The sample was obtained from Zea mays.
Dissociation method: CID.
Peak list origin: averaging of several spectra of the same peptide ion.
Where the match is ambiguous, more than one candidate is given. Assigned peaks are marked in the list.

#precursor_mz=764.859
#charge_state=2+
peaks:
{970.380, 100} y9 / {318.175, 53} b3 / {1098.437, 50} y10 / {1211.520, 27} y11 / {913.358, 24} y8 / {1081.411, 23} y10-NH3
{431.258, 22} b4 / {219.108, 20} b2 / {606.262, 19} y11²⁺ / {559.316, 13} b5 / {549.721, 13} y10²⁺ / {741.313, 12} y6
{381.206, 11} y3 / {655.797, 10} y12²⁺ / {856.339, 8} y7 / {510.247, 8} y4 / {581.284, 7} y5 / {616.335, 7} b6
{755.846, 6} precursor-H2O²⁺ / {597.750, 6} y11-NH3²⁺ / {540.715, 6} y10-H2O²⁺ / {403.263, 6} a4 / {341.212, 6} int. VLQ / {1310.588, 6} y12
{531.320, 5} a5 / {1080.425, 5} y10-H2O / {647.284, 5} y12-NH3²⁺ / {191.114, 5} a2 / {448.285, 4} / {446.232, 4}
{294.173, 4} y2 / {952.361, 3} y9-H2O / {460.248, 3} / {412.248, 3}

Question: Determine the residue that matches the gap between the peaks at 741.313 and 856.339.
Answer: The residue mass of aspartate (D) is 115.027, which matches the gap of 115.026.

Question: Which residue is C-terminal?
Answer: It is lysine (K).

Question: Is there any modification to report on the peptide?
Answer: Yes. To be listed: carbamidomethylation on C9.

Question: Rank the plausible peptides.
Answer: AFVLQGGDC(+57.02)AESFK
P(correct): 99%
Could also be: n/a

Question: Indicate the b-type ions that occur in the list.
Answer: b2, b3, b4, b5 and b6.

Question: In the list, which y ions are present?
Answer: y2, y3, y4, y5, y6, y7, y8, y9, y10, y11 and y12.

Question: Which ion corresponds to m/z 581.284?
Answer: The ion y5 accounts for m/z 581.284: the last 5 residues (AESFK), charge 1+.

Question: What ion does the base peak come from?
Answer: m/z 970.380: y9, the last 9 residues (GGDCAESFK), charge 1+.